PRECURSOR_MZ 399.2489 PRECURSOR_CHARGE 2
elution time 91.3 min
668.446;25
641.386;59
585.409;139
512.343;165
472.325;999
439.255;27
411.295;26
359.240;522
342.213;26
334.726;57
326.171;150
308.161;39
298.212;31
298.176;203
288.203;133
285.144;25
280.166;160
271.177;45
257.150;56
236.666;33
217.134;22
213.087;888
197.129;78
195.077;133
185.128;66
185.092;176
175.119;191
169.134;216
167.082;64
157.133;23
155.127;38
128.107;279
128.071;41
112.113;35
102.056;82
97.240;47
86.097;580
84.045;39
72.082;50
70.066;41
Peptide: not identified

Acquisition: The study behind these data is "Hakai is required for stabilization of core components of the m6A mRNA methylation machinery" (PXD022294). Sample organism: Drosophila melanogaster. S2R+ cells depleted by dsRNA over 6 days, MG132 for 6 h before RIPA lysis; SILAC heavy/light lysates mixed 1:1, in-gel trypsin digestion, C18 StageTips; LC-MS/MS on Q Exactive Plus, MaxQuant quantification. Sample details: strain: S2R+; material: cells; silac mix: Hakai knockdown (heavy) vs lacZ control knockdown (light), forward. Proteins were proteolysed with trypsin. For these measurements the instrument was Q Exactive Plus and fragmentation was done by HCD.